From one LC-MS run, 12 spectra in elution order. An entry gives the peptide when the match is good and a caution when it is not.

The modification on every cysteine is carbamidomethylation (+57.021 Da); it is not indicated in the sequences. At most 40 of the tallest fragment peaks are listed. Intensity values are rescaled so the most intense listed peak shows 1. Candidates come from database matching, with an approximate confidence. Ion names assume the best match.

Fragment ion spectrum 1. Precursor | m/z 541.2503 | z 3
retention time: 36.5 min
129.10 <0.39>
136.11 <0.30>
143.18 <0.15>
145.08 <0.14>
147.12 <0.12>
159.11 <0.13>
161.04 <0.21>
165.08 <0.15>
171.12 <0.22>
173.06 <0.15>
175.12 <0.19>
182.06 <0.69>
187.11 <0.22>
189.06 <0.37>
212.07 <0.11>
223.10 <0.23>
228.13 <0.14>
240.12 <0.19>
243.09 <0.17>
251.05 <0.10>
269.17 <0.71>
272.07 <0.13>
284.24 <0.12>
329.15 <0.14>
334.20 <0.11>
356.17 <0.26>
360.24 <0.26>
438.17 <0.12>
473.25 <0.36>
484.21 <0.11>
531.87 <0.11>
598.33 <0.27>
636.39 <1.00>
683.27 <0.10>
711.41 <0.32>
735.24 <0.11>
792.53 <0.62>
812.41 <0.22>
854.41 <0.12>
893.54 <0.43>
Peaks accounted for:
  129.10 y1-H2O
  173.06 b2
  145.08 a2
  329.15 a4
  147.12 y1
  284.24 y2
  484.21 y12^3
Peptide candidates:
#1 DGIATLDEEQEHHK - 25%
#2 none of these - 75%

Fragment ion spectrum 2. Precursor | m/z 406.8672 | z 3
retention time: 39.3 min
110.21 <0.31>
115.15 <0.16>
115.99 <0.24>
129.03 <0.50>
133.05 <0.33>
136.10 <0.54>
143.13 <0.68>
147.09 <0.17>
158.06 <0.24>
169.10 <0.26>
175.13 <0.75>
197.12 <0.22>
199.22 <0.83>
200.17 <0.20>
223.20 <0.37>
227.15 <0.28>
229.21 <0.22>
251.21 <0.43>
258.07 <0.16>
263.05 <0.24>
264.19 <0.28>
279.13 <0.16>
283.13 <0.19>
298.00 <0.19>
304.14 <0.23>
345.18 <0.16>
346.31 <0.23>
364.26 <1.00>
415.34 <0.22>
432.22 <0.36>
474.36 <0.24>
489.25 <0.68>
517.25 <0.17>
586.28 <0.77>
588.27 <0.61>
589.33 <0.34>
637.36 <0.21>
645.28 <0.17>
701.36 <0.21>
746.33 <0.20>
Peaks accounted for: -
Peptide candidates: none found

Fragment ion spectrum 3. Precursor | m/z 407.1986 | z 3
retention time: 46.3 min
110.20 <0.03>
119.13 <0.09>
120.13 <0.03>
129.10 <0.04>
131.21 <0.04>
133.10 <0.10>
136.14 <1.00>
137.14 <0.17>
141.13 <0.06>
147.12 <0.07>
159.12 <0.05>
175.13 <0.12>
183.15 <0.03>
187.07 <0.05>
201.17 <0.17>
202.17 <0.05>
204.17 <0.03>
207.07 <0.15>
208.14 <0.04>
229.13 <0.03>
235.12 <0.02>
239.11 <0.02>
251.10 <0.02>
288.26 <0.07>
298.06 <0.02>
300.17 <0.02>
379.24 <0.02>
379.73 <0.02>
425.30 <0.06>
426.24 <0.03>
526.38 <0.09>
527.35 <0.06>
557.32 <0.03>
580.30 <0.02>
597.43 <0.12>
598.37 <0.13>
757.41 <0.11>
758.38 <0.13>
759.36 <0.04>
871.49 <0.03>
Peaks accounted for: -
Peptide candidates: unassigned

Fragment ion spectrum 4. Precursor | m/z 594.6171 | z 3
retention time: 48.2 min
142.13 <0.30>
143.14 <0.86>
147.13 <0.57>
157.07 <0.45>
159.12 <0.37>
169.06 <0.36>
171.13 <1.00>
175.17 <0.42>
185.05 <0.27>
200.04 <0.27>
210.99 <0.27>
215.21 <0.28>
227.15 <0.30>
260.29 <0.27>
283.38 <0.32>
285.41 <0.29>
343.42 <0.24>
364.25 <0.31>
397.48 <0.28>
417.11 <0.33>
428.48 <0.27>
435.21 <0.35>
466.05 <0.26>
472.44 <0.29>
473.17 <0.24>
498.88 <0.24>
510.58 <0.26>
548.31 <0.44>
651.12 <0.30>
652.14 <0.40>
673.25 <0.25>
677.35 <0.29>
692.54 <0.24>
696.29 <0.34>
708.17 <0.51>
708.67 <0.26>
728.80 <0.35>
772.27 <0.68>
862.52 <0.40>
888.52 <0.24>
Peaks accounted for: -
Peptide candidates: none found

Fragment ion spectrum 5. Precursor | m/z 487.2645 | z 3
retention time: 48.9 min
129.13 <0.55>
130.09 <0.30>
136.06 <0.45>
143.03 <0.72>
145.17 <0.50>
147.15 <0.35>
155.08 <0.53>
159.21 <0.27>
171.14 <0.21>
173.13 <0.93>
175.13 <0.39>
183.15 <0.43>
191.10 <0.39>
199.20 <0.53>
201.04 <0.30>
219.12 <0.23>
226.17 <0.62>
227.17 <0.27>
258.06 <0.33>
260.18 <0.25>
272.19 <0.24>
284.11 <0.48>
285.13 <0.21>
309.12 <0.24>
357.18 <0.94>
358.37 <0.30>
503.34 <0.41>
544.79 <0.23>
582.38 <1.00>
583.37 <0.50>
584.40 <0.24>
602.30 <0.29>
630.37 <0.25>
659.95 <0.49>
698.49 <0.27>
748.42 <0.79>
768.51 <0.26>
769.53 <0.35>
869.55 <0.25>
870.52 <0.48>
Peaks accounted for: -
Peptide candidates: no confident match

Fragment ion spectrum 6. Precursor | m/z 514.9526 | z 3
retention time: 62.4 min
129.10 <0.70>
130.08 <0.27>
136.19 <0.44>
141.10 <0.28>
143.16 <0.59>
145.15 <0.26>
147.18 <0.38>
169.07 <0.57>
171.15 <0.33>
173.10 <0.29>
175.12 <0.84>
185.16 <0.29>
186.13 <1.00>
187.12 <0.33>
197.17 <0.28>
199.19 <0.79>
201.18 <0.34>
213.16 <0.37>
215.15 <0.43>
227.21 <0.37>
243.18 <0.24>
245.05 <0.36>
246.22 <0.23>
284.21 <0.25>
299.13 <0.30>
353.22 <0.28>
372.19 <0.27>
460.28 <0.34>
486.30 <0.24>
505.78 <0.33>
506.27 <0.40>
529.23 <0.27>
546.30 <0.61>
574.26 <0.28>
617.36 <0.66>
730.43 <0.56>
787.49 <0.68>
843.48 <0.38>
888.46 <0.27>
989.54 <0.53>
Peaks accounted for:
  175.12 y1
  199.19 a2
  989.54 y8
  227.21 b2
  185.16 b4^2
  529.23 y4
  888.46 y7
  486.30 y8-H2O^2
Peptide candidates:
#1 ILAAGQTDEDLLKR - 75%
#2 none of these - 25%

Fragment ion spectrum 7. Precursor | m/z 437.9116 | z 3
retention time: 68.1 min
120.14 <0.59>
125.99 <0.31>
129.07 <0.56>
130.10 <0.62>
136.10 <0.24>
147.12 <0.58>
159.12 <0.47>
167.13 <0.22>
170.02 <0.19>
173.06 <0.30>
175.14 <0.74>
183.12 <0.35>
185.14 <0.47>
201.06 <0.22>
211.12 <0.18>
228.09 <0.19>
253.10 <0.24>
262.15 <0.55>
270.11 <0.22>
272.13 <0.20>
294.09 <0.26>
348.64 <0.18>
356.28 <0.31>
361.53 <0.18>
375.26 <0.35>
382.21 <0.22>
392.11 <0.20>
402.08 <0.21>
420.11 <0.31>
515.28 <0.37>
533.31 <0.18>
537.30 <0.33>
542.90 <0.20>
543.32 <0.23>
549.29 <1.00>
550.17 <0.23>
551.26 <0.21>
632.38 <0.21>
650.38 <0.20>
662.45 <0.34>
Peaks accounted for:
  549.29 y5
  147.12 y1
  129.07 a2 or y1-H2O
  262.15 y2
  375.26 y3
  662.45 y6
  537.30 b6
  294.09 b3
  550.17 y5 M+1
  382.21 b8^2
  632.38 b7-H2O
  650.38 b7
Peptide candidates:
#1 VGHGVSILSSLDK - 98%
Bonds covered: 7 of 12

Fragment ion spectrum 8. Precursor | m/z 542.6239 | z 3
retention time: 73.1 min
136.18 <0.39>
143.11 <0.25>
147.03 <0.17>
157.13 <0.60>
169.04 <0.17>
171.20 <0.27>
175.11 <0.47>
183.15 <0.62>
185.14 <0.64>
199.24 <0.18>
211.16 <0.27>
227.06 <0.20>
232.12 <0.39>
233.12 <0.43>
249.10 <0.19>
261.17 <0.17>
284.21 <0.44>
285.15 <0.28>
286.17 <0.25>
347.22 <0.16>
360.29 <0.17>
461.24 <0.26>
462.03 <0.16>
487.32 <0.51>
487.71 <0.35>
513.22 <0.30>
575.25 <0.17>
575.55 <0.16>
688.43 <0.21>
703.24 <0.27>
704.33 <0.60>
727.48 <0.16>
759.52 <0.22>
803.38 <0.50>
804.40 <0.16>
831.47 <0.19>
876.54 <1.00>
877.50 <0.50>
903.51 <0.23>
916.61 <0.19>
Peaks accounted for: -
Peptide candidates: not identified

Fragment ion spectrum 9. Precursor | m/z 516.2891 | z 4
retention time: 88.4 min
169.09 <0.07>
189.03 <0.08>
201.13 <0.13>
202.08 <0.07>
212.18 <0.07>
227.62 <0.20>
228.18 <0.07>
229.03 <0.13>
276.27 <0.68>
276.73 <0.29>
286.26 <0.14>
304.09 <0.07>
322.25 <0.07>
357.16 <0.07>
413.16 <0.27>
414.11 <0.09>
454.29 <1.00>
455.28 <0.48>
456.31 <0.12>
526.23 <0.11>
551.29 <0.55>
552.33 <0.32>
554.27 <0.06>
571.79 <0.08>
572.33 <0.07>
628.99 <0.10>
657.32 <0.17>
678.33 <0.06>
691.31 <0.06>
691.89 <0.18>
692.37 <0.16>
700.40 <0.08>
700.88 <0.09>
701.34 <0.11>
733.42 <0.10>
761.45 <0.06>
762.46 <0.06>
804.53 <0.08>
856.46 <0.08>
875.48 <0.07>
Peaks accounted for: -
Peptide candidates: no reliable match

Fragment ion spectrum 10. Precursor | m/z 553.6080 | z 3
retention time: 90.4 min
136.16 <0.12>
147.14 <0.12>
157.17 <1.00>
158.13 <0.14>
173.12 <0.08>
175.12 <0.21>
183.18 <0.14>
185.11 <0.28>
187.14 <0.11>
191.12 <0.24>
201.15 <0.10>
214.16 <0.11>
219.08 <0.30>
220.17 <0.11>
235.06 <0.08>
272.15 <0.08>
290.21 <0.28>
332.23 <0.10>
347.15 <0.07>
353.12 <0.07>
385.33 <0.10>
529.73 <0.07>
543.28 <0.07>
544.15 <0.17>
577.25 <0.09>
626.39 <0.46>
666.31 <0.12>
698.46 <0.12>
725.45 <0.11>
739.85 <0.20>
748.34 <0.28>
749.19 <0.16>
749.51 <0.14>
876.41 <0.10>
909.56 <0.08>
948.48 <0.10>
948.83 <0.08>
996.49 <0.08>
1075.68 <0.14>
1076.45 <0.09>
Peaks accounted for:
  157.17 y1-H2O
  626.39 b5
  175.12 y1
  136.16 imm(Y)
  725.45 b6
  214.16 y2-H2O
  201.15 a2
  272.15 y5^2
  543.28 y5
  347.15 y3
Peptide candidates:
#1 MPIHFVPYMPVDGR - 20%
#2 M[+15.9949]AASGPASPSSVAGLSPR - 10%
#3 none of these - 70%
More than one peptide fits the precursor and some of the fragments.

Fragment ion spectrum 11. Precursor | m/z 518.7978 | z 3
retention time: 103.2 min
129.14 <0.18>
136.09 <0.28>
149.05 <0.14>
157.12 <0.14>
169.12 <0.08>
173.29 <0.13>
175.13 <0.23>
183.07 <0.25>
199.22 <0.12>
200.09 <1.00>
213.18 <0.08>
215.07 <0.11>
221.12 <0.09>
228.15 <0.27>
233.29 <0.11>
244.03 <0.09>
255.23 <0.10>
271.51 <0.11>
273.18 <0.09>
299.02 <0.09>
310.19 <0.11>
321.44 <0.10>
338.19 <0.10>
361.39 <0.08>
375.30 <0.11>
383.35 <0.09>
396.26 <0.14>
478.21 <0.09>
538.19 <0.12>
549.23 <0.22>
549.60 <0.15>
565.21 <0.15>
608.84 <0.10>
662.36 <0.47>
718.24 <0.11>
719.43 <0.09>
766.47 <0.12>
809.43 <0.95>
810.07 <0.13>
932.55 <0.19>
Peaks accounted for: -
Peptide candidates: no reliable match

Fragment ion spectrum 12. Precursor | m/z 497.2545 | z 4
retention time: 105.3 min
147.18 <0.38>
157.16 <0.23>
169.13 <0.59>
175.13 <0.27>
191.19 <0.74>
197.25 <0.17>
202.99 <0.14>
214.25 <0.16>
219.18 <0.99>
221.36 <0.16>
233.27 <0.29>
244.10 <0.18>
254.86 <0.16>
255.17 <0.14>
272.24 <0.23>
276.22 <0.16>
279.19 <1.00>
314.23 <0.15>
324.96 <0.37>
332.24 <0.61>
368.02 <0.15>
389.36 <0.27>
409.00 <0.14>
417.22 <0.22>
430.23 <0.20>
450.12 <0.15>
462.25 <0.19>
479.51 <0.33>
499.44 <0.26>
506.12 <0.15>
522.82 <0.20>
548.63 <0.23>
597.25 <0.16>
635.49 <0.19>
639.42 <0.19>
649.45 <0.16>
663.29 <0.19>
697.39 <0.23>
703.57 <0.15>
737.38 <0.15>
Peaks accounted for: -
Peptide candidates: no confident match

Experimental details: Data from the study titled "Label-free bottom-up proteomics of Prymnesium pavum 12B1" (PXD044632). Sample species: Prymnesium parvum. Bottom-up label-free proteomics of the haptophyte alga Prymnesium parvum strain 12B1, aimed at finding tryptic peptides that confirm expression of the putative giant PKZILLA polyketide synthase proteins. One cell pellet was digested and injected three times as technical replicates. Sample details: strain: 12B1; material: lyophilized cell pellet; extract: tryptic peptides (urea/SDS lysate). Proteolytic enzyme: trypsin. Which instrument and fragmentation? Orbitrap Fusion and HCD. The fragment scans are low resolution (about ±0.5 m/z).